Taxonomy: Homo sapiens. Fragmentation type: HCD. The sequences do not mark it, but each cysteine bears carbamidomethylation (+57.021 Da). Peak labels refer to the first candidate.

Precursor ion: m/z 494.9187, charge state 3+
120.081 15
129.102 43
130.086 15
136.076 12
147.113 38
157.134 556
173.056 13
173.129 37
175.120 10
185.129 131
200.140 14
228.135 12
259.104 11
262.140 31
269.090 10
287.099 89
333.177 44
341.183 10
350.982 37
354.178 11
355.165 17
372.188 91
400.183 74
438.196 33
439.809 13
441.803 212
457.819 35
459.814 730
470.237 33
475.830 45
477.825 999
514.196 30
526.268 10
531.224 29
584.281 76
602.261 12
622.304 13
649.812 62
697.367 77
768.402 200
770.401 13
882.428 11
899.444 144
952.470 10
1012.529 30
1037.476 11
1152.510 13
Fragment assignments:
147.11 y1
262.14 y2
333.18 y3
470.24 y4
584.28 y5
697.37 y6
768.40 y7
899.44 y8
1012.53 y9
649.81 y12^2
185.13 b2
129.10 y1-H2O
130.09 y1-NH3
157.13 a2
287.10 internal GDN
400.18 internal LGDN
Best match: ALGDNLMALNHADK (prob. 99%)
PTMs: none
Formula: C62H103N19O21S
Monoisotopic mass: 1481.7297 Da
Protein: CCR4-NOT transcription complex subunit 10 (CNOT10, Q9H9A5)
Residues: 545-558
Taxon: Homo sapiens
Observed mass: 1481.734 Da
Order not fixed by the main ion series: A1-L2, G3-N5